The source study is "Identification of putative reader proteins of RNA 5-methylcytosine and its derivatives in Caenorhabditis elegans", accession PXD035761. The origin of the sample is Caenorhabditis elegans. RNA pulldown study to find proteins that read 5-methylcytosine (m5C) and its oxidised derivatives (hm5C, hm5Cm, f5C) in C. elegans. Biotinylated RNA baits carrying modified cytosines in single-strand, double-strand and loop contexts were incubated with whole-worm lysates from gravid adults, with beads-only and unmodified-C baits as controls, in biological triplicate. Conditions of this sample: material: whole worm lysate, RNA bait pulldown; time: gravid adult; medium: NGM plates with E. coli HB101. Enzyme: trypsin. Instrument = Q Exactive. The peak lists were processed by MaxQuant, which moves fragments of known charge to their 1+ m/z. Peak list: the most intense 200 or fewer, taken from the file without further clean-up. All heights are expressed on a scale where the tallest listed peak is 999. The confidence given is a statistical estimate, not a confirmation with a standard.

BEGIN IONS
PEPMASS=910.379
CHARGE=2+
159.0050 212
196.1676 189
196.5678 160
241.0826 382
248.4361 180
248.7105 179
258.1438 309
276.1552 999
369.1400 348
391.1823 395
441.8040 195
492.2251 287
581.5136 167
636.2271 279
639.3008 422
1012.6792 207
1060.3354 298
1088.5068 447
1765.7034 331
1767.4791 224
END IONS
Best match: EEQSEENTSFFTN[+0.9840]EK (confidence 0.90)
Modified residues: deamidation on N13 | Chemical formula: C76H110N18O34 | Monoisotopic mass: 1818.7432 Da | Cleavages seen: 5 of 14 | Precursor neutral mass: 1818.743 Da
Explained peaks: 241.0826 -> b2-18; 258.1438 -> y2-18; 276.1552 -> y2; 369.1400 -> b3-18; 391.1823 -> y3; 492.2251 -> y4; 639.3008 -> y5; 1088.5068 -> y9